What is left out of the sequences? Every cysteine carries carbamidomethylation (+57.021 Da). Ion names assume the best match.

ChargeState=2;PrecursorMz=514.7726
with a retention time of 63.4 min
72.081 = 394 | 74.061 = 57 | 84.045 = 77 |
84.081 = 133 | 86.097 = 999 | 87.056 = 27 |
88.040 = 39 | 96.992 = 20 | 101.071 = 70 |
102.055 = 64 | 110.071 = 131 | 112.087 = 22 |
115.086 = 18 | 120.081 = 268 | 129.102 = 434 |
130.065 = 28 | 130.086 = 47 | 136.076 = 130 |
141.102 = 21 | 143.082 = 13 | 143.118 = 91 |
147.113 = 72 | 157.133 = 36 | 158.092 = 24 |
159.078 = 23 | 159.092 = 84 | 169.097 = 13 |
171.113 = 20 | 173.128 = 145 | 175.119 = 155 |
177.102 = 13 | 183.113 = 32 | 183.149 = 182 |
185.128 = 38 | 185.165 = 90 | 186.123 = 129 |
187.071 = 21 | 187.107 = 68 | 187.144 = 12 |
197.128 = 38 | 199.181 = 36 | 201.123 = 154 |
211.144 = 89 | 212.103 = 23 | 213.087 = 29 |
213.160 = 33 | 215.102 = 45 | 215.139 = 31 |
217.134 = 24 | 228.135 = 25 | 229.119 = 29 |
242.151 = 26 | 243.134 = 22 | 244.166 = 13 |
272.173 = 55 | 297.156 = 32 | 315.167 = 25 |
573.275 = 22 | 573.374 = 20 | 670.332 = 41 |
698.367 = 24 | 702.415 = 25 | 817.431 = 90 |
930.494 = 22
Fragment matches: y1 at 147.113, b3 at 315.167, y1-H2O at 129.102, y1-NH3 at 130.086, b3-H2O at 297.156, Imm-K-NH3 at 84.081, Imm-L/I at 86.097, Imm-D at 88.040, Imm-F at 120.081, Imm-Y at 136.076
Sequence: KDAGFLSYK
Match probability: 0.35
Could also be: PIFPPWDR via the M+1 peak (0.10)

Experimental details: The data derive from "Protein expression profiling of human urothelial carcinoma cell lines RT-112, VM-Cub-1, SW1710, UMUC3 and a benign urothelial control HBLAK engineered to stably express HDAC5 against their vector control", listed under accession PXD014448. Source organism: Homo sapiens. Sample conditions: strain: VM-CUB-1; material: cultured cells; genotype: empty vector control; health: urothelial carcinoma; medium: DMEM GlutaMAX with 10% fetal calf serum. Proteins were digested with trypsin. Peptides were fragmented with HCD and the spectra were recorded on Q Exactive.